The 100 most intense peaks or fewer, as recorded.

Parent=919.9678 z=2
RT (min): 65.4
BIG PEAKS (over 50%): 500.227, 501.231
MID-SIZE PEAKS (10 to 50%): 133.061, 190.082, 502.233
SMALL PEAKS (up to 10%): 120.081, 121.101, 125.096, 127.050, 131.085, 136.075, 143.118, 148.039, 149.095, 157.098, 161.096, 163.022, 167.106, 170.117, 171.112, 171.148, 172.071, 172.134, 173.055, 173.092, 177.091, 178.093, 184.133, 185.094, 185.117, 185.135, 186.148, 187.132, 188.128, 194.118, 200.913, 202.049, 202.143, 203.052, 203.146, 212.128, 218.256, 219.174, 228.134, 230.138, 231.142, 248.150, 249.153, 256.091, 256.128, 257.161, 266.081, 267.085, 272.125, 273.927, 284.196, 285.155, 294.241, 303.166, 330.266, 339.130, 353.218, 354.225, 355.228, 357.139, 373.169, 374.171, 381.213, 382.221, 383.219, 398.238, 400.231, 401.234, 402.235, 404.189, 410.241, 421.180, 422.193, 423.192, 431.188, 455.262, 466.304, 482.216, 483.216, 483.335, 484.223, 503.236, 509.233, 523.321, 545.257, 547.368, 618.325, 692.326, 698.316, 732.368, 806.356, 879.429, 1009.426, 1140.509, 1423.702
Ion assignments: y1 at 133.061, y2 at 190.082, y3 at 303.166, b2 at 157.098, b3 at 272.125, b4 at 373.169, b6 at 545.257, b7 at 692.326, b14 at 1423.702, y2-H2O at 172.071, y2-NH3 at 173.055, y3-H2O at 285.155, y4-H2O at 398.238, b10-NH3 at 1009.426, imm F at 120.081, imm Y at 136.075
Matches:
1. VGDTTAFNYGLLNGLLGN (0.85)
2. VGDTTAFNYGILNGLLGN (0.15)
PTMs: none; Formula: C82H127N21O27; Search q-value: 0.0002; Specificity: one end was not made by the enzyme; Residues whose order the peaks leave open: V1-G2, T5-A6, N8-G14

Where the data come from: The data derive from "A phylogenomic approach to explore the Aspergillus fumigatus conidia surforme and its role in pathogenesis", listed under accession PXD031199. Experimental condition: material: conidial surface peptides (trypsin shaving); medium: potato dextrose agar. Digestion of the proteins employed trypsin. Instrument of acquisition: Q Exactive HF.